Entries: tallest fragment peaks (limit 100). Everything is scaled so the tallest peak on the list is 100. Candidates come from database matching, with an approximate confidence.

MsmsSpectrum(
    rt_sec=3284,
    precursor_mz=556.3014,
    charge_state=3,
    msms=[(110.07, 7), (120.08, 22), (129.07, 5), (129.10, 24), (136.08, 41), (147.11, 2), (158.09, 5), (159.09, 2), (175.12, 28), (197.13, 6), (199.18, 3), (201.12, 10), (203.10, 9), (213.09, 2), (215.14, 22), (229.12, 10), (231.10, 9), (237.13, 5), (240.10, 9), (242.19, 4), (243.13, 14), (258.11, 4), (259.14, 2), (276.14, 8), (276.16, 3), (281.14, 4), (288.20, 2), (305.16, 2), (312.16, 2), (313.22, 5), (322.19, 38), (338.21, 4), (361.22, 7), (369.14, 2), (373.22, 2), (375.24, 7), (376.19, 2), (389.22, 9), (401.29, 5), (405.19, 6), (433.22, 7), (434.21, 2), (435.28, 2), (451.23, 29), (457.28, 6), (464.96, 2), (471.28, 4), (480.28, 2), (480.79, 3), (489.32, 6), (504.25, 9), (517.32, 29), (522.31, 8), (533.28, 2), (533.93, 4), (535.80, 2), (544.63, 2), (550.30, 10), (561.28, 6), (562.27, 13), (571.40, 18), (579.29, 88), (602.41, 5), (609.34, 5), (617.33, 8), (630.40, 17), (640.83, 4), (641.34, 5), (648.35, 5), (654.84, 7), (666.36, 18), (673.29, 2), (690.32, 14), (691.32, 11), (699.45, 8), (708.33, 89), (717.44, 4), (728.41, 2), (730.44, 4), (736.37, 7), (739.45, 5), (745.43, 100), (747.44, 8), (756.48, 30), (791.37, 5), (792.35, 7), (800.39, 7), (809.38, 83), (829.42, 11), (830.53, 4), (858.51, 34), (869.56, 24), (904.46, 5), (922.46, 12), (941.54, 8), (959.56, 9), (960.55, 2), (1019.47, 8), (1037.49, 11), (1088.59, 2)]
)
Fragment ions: b7 at 745.43 | y5 at 708.33 | y4 at 579.29 | y6 at 809.38 | y2 at 322.19 | b8 at 858.51 | y3 at 451.23 | b5 at 517.32 | y1 at 175.12 | LT internal at 215.14 | F immonium at 120.08 | b6 at 630.40 | y5-H2O at 690.32 | y4-NH3 at 562.27 | y7 at 922.46 | y8 at 1037.49 | LD-CO internal at 201.12 | LD internal at 229.12 | precursor-H2O^3 at 550.30 | b9 at 959.56 | TE-CO internal at 203.10 | TE internal at 231.10 | EQ-H2O internal at 240.10 | LAGF internal at 389.22 | AGF internal at 276.14 | b9-H2O at 941.54 | y6-NH3 at 792.35 | y3-H2O at 433.22 | y4-H2O at 561.28 | a5 at 489.32 | y6^2 at 405.19 | LT-H2O internal at 197.13 | y6-H2O at 791.37 | y7-H2O at 904.46 | y1-NH3 at 158.09 | a6 at 602.41 | b3 at 313.22 | AG internal at 129.07 | b2 at 242.19 | y4-H2O^2 at 281.14 | EQ internal at 258.11 | a7 at 717.44 | b9-H2O^2 at 471.28 | b7-NH3 at 728.41 | b7^2 at 373.22 | y2-NH3 at 305.16 | FLD internal at 376.19 | TE-H2O internal at 213.09 | b9^2 at 480.28 | b10-H2O^2 at 535.80
Matches:
  KLAGFLDLTEQEFR 99%
Calculated mass: 1665.8726 Da
Precursor error: +5.8 ppm
Share of listed intensity explained: 69%
Bonds covered: 11 of 13
Taxon: Homo sapiens
Looks chimeric with: ELLGQGLLLR, charge 2, m/z 556.35; its peaks: b2 at 243.13 | y2 at 288.20 | y3 at 401.29 | y5 at 571.40 | y6 at 699.45 | y7 at 756.48 | y8 at 869.56

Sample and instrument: Sample origin: Homo sapiens. MS2 fragmentation method: HCD.